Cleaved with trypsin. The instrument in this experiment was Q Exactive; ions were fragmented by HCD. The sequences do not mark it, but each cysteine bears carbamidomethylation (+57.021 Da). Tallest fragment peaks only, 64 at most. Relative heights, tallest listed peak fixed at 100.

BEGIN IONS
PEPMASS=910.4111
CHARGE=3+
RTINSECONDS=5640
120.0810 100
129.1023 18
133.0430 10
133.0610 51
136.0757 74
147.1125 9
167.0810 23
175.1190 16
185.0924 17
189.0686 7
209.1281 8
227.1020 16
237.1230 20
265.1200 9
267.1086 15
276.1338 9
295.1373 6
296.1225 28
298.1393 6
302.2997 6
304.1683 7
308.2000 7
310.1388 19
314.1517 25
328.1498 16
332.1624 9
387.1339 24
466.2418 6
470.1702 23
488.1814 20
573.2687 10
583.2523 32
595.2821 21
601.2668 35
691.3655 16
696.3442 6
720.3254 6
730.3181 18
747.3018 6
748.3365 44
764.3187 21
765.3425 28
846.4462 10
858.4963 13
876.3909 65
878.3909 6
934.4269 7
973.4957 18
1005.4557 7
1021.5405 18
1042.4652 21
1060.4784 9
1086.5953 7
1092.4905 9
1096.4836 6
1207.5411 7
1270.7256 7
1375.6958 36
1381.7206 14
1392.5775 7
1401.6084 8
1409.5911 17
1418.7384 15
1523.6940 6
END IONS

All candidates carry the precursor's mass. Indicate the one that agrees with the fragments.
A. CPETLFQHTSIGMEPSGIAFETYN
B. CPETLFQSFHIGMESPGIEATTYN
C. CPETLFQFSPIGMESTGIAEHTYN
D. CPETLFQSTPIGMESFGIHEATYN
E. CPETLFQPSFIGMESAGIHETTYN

CPETLFQPSFIGMESAGIHETTYN, option E. For the b and y ions, the match counts are 7 for A, 7 for B, 11 for C, 7 for D and 14 for E.

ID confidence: near certain
Explained peaks:
Imm-F	120.0810
Imm-Y	136.0757
b_7	876.3909
y_1	133.0610
b_6	748.3365
b_5	601.2668
b_5-H2O	583.2523
y_2	296.1225
internal PSF-H2O	314.1517
b_3	387.1339
internal PS-H2O	167.0810
b_4-H2O	470.1702
y_6	764.3187
b_9-H2O	1042.4652
b_4	488.1814
internal TY-CO	237.1230
internal PET-H2O	310.1388
b_6-H2O	730.3181
y_13	1409.5911
internal PS	185.0924
internal PET	328.1498
internal PE	227.1020
internal HE	267.1086
a_1	133.0430
a_5	573.2687
b_9	1060.4784
internal FQ	276.1338
internal PSF	332.1624
internal TY	265.1200
y_10	1092.4905
y_9	1005.4557
y_13-NH3	1392.5775
internal GM	189.0686
y_8	934.4269
b_10	1207.5411
y_6-NH3	747.3018